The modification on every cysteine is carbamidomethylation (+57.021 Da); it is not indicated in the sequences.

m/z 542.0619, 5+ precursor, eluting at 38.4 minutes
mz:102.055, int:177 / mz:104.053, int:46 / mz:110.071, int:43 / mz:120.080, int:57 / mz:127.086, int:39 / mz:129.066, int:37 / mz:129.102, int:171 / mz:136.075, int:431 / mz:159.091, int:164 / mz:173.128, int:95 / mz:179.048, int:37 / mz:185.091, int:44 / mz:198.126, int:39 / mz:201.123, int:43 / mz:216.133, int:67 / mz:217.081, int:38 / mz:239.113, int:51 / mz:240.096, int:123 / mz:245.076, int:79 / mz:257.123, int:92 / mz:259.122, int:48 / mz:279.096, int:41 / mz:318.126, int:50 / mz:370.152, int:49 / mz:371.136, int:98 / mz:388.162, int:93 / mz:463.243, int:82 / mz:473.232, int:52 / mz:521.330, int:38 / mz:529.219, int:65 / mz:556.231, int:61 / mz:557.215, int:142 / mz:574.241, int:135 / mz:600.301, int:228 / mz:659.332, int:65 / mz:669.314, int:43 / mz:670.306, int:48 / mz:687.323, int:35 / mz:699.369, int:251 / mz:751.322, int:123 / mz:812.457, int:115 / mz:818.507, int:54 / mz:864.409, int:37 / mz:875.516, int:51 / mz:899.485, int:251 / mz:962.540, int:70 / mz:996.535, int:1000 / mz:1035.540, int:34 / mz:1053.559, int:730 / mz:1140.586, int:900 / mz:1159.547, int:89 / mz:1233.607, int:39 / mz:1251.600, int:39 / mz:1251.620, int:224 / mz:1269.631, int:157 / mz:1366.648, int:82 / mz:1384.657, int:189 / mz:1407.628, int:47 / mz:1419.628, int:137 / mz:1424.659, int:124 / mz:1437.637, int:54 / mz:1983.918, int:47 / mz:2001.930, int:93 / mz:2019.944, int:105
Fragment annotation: 179.048 is y1 +C, 463.243 is y3 +RK, 600.301 is y4 +H, 699.369 is y5 +V, 812.457 is y6 +I, 899.485 is y7 +S, 996.535 is y8 +P, 1053.559 is y9 +G, 1140.586 is y10 +S, 1269.631 is y11 +E, 1384.657 is y12 +D, 2019.944 is y17, 257.123 is b2 +QQ, 388.162 is b3 +M, 574.241 is b4 +W, 687.323 is b5 +I, 1159.547 is b9, 1437.637 is b11 +YD, 1035.540 is y9-H2O, 1251.620 is y11-H2O, 1366.648 is y12-H2O, 2001.930 is y17-H2O, 239.113 is b2-H2O, 240.096 is b2-NH3, 370.152 is b3-H2O, 371.136 is b3-NH3, 556.231 is b4-H2O, 557.215 is b4-NH3, 669.314 is b5-H2O, 1419.628 is b11-H2O, 659.332 is a5, 173.128 is int(IS-CO), 185.091 is int(PS), 201.123 is int(IS), 216.133 is int(SK), 217.081 is int(ES), 245.076 is int(DE), 279.096 is int(YD), 318.126 is int(MW), 473.232 is int(SKQE), 521.330 is int(VHRK), 102.055 is E immonium, 104.053 is M immonium, 110.071 is H immonium, 136.075 is Y immonium, 159.091 is W immonium
First choice: QQMWISKQEYDESGPSIVHRKC
Match probability: 0.99
PTMs: only the fixed ones
Monoisotopic mass: 2705.2690 Da
Precursor error: +1.5 ppm
Matched intensity: 86%
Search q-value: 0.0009
Measured neutral mass: 2705.273 Da
Stretches of unproven order: S6-E9, R20-K21

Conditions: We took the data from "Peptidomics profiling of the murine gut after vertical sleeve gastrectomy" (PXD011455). Sample source (organism): Mus musculus. Recorded for this sample: extract: 80% acetonitrile supernatant, HLB solid phase extraction, reduced and alkylated peptides. Which protease was used? None; the peptides were measured undigested. The spectra were recorded on Q Exactive.